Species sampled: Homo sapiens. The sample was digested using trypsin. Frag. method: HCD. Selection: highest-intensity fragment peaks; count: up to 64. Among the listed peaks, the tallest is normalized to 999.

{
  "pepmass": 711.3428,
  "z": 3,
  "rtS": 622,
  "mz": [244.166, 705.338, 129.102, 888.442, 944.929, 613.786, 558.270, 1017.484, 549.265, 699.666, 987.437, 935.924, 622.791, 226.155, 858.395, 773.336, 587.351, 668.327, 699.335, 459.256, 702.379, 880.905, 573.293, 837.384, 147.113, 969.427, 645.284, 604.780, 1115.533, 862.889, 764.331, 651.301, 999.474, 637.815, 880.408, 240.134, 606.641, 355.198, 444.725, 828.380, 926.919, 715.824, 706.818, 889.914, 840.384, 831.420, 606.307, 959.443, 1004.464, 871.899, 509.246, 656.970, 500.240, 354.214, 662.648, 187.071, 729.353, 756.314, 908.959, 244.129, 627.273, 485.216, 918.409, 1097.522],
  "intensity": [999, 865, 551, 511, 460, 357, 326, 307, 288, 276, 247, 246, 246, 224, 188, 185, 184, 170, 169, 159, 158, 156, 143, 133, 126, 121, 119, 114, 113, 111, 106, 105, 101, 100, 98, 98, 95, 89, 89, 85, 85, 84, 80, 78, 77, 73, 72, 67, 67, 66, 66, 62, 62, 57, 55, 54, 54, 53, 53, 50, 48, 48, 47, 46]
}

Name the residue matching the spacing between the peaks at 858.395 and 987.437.
The separation is 129.042, consistent with glutamate (E) at residue mass 129.043.

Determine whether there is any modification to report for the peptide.
None to report.

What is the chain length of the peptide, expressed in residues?
Residues: 18.

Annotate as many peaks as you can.
y1-H2O = 129.102, y1 = 147.113, b2 = 187.071, y2-H2O = 226.155, internal-DK = 244.129, y2 = 244.166, y3-H2O = 354.214, y3-NH3 = 355.198, y8(2+) = 444.725, y4 = 459.256, b8-H2O(2+) = 485.216, y9-H2O(2+) = 500.240, y9(2+) = 509.246, b9-H2O(2+) = 549.265, b9(2+) = 558.270, y10(2+) = 573.293, y5 = 587.351, y15(3+) = 606.307, y15(3+) M+1 = 606.641, b10-H2O(2+) = 613.786, b10(2+) = 622.791, y11(2+) = 637.815, b11(2+) = 651.301, y17(3+) = 668.327, y6 = 702.379, p-H2O(3+) = 705.338, b12-H2O(2+) = 706.818, b12(2+) = 715.824, b6 = 729.353, b13-H2O(2+) = 764.331, b13(2+) = 773.336, b14-H2O(2+) = 828.380, y7 = 831.420, b14(2+) = 837.384, b7-H2O = 840.384, b7 = 858.395, b15-H2O(2+) = 871.899, b15(2+) = 880.905, y8 = 888.442, y15(2+) = 908.959, b16-H2O(2+) = 935.924, b16(2+) = 944.929, a8 = 959.443, b8-H2O = 969.427, b8 = 987.437, y9-H2O = 999.474, y9 = 1017.484, b9-H2O = 1097.522, b9 = 1115.533

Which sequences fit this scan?
1) EGEKREEEKEGEDKSQPK, 99%